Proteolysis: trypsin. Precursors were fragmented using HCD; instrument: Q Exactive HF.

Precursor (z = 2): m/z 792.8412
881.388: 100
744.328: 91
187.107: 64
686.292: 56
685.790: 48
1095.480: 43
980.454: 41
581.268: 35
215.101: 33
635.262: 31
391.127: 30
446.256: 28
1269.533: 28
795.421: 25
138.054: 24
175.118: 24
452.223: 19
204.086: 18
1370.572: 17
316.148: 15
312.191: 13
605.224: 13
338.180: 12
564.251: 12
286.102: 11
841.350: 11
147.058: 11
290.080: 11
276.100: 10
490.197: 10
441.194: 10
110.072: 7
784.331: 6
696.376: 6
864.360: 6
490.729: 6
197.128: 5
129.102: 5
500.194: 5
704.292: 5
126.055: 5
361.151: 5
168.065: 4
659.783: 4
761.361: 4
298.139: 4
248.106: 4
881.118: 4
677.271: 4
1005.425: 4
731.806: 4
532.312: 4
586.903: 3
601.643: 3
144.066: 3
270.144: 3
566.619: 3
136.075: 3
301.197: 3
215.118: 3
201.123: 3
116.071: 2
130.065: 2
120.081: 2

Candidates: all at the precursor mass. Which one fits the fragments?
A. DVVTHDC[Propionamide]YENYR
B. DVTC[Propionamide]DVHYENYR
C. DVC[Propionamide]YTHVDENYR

B, that is, DVTC[Propionamide]DVHYENYR.

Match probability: 99%
Matched peaks: 175.12 (y1+) | 338.18 (y2+) | 452.22 (y3+) | 581.27 (y4+) | 744.33 (y5+) | 881.39 (y6+) | 441.19 (y6++) | 980.45 (y7+) | 490.73 (y7++) | 1095.48 (y8+) | 1269.53 (y9+) | 635.26 (y9++) | 1370.57 (y10+) | 685.79 (y10++) | 215.10 (b2+) | 316.15 (b3+) | 490.20 (b4+) | 605.22 (b5+) | 704.29 (b6+) | 841.35 (b7+) | 864.36 (y6-NH3+) | 677.27 (y10-NH3++) | 298.14 (b3-H2O+) | 187.11 (a2+) | 784.33 (precursor-NH3++) | 201.12 (int(VT)) | 248.11 (int(TC[Propionamide]-CO)) | 276.10 (int(TC[Propionamide])) | 290.08 (int(C[Propionamide]D)) | 391.13 (int(TC[Propionamide]D)) | 110.07 (Imm-H) | 136.08 (Imm-Y) | 686.29 (y10++ isotope)